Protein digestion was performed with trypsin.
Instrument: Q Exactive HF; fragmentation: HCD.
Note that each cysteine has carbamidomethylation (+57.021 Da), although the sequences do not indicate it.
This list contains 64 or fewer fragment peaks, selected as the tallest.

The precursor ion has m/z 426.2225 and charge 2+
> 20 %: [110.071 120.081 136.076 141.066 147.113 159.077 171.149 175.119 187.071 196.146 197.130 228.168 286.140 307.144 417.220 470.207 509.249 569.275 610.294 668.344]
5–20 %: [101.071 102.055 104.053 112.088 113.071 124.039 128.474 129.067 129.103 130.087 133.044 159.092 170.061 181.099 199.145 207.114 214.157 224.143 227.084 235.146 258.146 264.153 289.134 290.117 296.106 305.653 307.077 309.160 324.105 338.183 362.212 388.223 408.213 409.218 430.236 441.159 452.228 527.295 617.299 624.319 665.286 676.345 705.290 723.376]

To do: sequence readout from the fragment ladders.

A precursor at m/z 426.2225 with charge 2+ means a neutral mass of 850.430 Da.

y series, C-terminal residue first, counted from water plus a proton (19.018):
y1 175.119: +156.101 = R
y2 338.183: +163.064 = Y
y3 452.228: +114.045 = N
y4 509.249: +57.021 = G
y5 610.294: +101.045 = T
y6 723.376: +113.082 = L/I
Step from the final y ion to the whole peptide (MH+): 128.06 = Q

Calculated mass 850.430 Da; matched peptide QLTGNYR. The masses do not tell L from I, so that choice is not read from the ladders.

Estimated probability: 0.99
Identified fragments: y1 at 175.119, y2 at 338.183, y3 at 452.228, y4 at 509.249, y5 at 610.294, y5++ at 305.653, y6 at 723.376, b2-H2O at 224.143, a1 at 101.071, a2 at 214.157, prec-H2O++ at 417.220, R-NH3 immonium at 112.088, Y immonium at 136.076